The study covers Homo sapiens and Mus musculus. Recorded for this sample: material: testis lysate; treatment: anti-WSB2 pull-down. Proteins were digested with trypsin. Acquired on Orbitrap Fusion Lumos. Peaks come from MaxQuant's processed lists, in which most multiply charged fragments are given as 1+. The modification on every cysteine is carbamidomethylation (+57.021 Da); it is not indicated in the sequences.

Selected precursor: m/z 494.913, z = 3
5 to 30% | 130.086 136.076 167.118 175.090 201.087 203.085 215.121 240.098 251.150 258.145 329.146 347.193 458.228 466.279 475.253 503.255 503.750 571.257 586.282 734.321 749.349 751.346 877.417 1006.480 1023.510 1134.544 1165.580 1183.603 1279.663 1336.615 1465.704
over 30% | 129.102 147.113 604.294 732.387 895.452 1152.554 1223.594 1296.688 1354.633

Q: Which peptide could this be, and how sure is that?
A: KMAEQYKEQAEK - very high

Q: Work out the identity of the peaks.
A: y1-H2O 129.102 | y1-NH3 130.086 | immonium Y 136.076 | y1 147.113 | internal MA-CO 175.090 | internal AE 201.087 | internal MA 203.085 | y2-H2O 258.145 | internal AEQ 329.146 | y3 347.193 | y4-NH3 458.228 | y4 475.253 | y8-H2O^2 503.255 | y8-NH3^2 503.750 | b5-NH3 571.257 | y5-H2O 586.282 | y5 604.294 | y6 732.387 | b6-NH3 734.321 | b6 751.346 | y7 895.452 | y8-NH3 1006.480 | y8 1023.510 | y9-H2O 1134.544 | y9 1152.554 | y10 1223.594 | b11 1336.615 | y11 1354.633